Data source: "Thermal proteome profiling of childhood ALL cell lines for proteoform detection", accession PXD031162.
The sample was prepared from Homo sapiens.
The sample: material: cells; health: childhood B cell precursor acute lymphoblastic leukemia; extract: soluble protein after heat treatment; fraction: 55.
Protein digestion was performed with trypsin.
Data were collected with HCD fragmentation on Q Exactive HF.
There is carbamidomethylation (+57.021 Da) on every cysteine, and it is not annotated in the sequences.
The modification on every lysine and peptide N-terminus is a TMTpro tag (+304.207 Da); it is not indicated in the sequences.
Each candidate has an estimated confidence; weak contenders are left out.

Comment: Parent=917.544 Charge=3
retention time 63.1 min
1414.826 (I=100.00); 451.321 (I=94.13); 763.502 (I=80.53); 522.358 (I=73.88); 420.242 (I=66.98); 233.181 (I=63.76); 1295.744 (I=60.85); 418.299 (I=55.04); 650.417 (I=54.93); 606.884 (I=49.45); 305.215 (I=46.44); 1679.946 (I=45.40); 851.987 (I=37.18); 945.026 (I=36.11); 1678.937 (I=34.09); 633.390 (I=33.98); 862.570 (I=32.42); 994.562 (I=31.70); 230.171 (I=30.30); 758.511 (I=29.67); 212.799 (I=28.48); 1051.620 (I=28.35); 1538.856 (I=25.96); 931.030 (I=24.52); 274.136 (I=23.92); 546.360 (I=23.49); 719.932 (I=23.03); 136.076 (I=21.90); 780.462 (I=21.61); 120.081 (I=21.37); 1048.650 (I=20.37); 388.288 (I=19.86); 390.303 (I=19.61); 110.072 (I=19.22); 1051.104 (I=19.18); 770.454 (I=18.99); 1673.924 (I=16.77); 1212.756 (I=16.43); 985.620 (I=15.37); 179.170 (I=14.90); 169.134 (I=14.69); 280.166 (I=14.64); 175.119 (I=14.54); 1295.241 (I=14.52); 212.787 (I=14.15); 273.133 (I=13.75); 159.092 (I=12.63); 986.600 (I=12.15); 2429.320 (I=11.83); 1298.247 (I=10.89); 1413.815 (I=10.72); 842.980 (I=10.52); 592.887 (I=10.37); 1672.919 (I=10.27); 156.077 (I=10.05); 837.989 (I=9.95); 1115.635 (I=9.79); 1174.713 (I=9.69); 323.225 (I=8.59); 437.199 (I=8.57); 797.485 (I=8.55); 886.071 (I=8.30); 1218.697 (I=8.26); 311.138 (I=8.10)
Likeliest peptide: IQSFKPETYWVLQAK [confident, 99%]
PTMs: only the fixed ones
Theoretical neutral mass: 2749.5989 Da
Cleavages seen: 13 of 14
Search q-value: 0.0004
Neutral mass: 2749.610 Da
Peaks accounted for: 451.321 -> y1; 522.358 -> y2; 650.417 -> y3; 763.502 -> y4; 862.570 -> y5; 1048.650 -> y6; 1538.856 -> y10; 418.299 -> b1; 546.360 -> b2; 633.390 -> b3; 780.462 -> b4; 1212.756 -> b5; 606.884 -> b5^2; 719.932 -> b7^2; 770.454 -> b8^2; 851.987 -> b9^2; 945.026 -> b10^2; 994.562 -> b11^2; 1051.104 -> b12^2; 1295.744 -> y8-NH3; 842.980 -> b9-H2O^2; 390.303 -> a1; 120.081 -> imm F; 136.076 -> imm Y; 159.092 -> imm W; 305.215 -> intact tag